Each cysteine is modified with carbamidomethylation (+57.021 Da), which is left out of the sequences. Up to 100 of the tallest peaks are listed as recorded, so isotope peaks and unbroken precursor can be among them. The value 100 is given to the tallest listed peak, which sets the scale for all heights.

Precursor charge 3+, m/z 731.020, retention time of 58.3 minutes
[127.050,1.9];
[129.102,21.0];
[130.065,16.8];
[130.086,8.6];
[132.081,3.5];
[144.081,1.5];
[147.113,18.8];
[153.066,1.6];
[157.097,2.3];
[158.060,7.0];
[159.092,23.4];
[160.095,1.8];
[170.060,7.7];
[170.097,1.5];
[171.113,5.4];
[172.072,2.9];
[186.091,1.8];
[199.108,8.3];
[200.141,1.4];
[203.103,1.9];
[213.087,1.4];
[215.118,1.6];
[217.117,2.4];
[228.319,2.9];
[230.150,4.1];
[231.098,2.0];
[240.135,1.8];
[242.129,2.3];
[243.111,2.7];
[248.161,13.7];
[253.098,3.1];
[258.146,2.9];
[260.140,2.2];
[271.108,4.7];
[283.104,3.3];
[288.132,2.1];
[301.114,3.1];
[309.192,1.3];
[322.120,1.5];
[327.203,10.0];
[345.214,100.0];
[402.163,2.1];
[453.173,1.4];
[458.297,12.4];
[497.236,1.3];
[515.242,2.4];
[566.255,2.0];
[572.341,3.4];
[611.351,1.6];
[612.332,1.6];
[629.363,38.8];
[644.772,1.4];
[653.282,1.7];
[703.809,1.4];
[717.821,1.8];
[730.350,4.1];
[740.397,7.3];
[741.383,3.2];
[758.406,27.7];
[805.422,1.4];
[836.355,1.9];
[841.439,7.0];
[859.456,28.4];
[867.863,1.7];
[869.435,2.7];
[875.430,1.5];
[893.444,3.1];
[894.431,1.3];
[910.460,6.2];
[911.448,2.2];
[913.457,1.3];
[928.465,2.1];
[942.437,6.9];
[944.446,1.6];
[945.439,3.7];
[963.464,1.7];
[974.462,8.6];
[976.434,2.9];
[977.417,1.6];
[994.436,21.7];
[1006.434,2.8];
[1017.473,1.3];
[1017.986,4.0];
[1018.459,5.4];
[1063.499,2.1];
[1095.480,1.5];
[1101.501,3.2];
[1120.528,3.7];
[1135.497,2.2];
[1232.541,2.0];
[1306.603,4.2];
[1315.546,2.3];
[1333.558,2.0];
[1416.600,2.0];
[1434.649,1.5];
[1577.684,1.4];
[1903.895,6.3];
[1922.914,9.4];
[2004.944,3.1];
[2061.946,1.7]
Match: GVGNDAGSVKWTCTEGNLPTK, probability 99%
Mods: only the fixed ones; Calculated mass: 2190.0375 Da; Cleavages seen: 11 of 20; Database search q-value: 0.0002; Protein: PilA1 (pilA1, B6SE73); Residues: 120-140; Taxon: Kingella kingae; Order taken from the database: G1-V2, G3-K10, T12-C13
Ions assigned: 129.102 a2, 130.086 y1-NH3, 147.113 y1, 157.097 b2, 159.092 immonium W, 160.095 immonium W isotope, 171.113 int(PT-CO), 172.072 int(GN), 199.108 int(PT), 203.103 int(TE-CO), 213.087 int(TE-H2O), 230.150 y2-H2O, 231.098 int(TE), 248.161 y2, 301.114 int(NDA), 327.203 y3-H2O, 345.214 y3, 402.163 int(TEGN), 458.297 y4, 572.341 y5, 611.351 y6-H2O, 612.332 y6-NH3, 629.363 y6, 740.397 y7-H2O, 741.383 y7-NH3, 758.406 y7, 841.439 y8-H2O, 859.456 y8, 1017.986 y19 2+, 1120.528 y10, 1306.603 y11

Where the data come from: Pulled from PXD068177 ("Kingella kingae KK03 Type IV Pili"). Sample organism: Kingella kingae PYKK081. Proteomic identification of proteins in purified type IV pili from wild-type Kingella kingae strain KK03, used to find the minor pilins that make up the pilus. A single pilus preparation was analysed; the rest of the study used genetics, adherence, motility and transformation assays. Conditions of this sample: strain: KK03; genotype: wild type; material: purified type IV pili; medium: chocolate agar. Protease: trypsin. MS/MS acquired on Orbitrap Exploris 480.